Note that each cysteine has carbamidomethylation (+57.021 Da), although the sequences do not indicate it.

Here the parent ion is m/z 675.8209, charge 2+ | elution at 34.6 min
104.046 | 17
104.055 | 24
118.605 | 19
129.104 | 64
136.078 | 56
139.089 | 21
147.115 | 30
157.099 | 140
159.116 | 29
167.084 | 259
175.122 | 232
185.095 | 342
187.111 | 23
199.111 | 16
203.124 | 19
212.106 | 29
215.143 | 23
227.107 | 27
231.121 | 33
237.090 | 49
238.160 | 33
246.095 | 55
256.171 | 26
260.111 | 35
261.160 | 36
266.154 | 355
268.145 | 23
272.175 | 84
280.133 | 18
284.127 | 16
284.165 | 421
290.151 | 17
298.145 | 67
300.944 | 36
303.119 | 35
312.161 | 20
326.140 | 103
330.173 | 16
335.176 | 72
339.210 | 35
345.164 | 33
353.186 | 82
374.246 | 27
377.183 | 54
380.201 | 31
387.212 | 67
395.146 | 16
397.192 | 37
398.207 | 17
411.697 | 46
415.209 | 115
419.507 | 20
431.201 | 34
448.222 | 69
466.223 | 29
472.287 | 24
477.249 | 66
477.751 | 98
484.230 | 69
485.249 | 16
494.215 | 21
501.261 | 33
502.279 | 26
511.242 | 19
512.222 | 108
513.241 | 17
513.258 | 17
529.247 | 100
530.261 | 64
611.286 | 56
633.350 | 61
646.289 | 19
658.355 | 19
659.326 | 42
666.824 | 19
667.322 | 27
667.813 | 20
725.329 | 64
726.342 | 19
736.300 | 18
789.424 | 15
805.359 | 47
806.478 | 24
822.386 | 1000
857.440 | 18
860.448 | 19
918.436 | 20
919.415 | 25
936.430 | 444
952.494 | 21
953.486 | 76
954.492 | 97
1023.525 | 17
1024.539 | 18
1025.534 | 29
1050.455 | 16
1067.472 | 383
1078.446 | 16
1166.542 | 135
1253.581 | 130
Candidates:
1. PSVMNPNYASDR 0.99
PTMs: none
Molecular formula: C56H87N17O20S
Intensity explained: 69%
Bonds covered: 11 of 11
Observed mass: 1349.627 Da
Order not fixed by the main ion series: none
Fragment ions:
  175.12 y(1)
  290.15 y(2)
  377.18 y(3)
  448.22 y(4)
  611.29 y(5)
  725.33 y(6)
  822.39 y(7)
  411.70 y(7)^2+
  936.43 y(8)
  1067.47 y(9)
  1166.54 y(10)
  1253.58 y(11)
  185.10 b(2)
  284.17 b(3)
  415.21 b(4)
  529.25 b(5)
  805.36 y(7)-17
  1050.46 y(9)-17
  167.08 b(2)-18
  266.15 b(3)-18
  397.19 b(4)-18
  511.24 b(5)-18
  512.22 b(5)-17
  157.10 a(2)
  256.17 a(3)
  387.21 a(4)
  159.12 int(SV-28)
  187.11 int(SV)
  203.12 int(VM-28)
  212.11 int(NP)
  231.12 int(VM)
  246.10 int(MN)
  345.16 int(VMN)
  104.06 Imm-M
  136.08 Imm-Y

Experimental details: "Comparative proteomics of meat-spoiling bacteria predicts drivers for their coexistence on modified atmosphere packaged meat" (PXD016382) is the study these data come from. The proteins were cleaved with trypsin. The instrument was Q Exactive HF-X, and the fragmentation method was HCD.